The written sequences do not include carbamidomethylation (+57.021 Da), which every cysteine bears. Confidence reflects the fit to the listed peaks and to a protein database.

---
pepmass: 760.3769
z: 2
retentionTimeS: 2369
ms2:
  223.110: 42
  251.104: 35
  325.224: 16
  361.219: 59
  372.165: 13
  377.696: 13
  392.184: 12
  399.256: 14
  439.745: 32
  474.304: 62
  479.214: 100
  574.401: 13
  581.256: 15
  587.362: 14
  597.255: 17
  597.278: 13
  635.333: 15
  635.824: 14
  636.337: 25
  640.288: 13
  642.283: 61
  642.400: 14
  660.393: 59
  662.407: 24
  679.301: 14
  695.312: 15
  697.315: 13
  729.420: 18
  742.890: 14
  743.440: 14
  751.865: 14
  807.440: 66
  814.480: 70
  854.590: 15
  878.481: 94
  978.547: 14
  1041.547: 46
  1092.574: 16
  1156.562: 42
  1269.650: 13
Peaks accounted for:
  361.219 y3 +VSR
  474.304 y4 +I
  660.393 y6 +SV
  807.440 y7 +M(+15.99)
  878.481 y8 +A
  439.745 y8++
  1041.547 y9 +Y
  1156.562 y10 +D
  1269.650 y11 +L
  635.333 y11++
  251.104 b2 +SY
  479.214 b4 +LD
  642.283 b5 +Y
  642.400 y6-H2O
  743.440 y7-CH4SO
  814.480 y8-CH4SO
  1092.574 y10-CH4SO
  695.312 b6-H2O
  223.110 a2
  751.865 prec-NH3++
  392.184 internal YLD
What it could be:
1) SYLDYAM(+15.99)SVIVSR: 99%
Modifications: oxidation on M7
Calculated monoisotopic mass: 1518.7388 Da
Error: +0.3 ppm
Cleavages seen: 8 of 12
From protein: DNA gyrase subunit A (gyrA, A0A0H3C8L4)
Neutral mass: 1518.739 Da

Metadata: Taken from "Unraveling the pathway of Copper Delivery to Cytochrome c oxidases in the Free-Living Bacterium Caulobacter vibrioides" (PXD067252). Sample: Caulobacter vibrioides NA1000. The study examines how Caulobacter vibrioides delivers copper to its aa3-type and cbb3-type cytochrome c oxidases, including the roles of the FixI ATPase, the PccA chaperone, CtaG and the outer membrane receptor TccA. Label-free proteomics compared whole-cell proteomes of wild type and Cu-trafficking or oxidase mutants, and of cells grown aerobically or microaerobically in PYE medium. Sample details: strain: NA1000; material: whole cells. Digest: trypsin. Run on timsTOF Pro.